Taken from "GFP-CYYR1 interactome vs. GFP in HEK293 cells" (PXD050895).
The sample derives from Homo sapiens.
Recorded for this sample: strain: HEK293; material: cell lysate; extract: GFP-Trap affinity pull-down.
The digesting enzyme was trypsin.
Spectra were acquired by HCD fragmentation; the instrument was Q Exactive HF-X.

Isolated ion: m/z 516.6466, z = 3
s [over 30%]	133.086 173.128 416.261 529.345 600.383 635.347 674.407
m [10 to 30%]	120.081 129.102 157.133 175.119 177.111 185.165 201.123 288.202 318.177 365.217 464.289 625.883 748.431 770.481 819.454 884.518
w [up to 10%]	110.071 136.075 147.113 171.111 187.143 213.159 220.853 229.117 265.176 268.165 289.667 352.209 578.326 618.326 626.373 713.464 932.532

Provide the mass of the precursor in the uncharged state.
By the relation M = (m/z − 1.00728) × 3, M is 1546.918 Da.

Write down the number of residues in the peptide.
The peptide has 15 residues.

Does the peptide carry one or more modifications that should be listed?
No, there is none to report.

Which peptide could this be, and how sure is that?
SIPPGLVNGLALQLR
Confidence: 99%

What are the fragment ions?
y1 (175.12), y2 (288.20), y3 (416.26), y4 (529.35), y4^2+ (265.18), y5 (600.38), y6 (713.46), y7 (770.48), y12^2+ (625.88), y13^2+ (674.41), b2 (201.12), a2 (173.13), internal GL (171.11), internal LV-CO (185.17), internal LV (213.16), internal PGL (268.17), internal IPPG (365.22), internal PPGLV (464.29), internal PPGLVN (578.33)